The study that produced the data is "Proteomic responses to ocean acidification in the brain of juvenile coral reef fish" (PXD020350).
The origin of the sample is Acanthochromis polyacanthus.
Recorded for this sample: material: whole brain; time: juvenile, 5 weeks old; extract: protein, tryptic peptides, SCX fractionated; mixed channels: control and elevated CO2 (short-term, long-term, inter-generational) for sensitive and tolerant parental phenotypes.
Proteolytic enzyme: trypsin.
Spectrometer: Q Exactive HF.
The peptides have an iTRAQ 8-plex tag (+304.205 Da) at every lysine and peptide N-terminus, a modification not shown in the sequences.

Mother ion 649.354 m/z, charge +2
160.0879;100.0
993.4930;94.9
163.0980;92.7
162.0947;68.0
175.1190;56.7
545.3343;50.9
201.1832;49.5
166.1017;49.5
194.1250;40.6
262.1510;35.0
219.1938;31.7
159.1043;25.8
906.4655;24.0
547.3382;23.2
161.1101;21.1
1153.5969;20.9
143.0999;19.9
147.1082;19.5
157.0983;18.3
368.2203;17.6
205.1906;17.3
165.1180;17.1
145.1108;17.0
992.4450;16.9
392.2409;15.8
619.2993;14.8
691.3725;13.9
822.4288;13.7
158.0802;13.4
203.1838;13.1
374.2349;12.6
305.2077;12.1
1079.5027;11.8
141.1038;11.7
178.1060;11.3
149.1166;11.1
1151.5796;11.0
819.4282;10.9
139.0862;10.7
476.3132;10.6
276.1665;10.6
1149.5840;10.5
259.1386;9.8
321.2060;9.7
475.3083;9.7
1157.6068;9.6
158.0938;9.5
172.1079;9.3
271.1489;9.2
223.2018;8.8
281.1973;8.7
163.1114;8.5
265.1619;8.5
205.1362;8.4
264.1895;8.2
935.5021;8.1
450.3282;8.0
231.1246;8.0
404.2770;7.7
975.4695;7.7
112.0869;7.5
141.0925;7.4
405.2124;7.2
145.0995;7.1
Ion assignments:
175.1190,y1 +R
276.1665,y2 +T
691.3725,y7
819.4282,y8 +Q
906.4655,y9 +S
392.2409,b1 +S
822.4288,b6
935.5021,b7 +L
158.0938,y1-NH3
259.1386,y2-NH3
265.1619,y5-H2O^2+
112.0869,imm. R-NH3
Peptide: SSQGSALSTR
Confidence in the match: 0.90
Calculated monoisotopic mass: 1296.6940 Da
Share of listed intensity explained: 14%
Protein match: DNA ligase (A0A3Q1FN01)
Location: 169-178
Taxon: Acanthochromis polyacanthus
Neutral mass: 1296.693 Da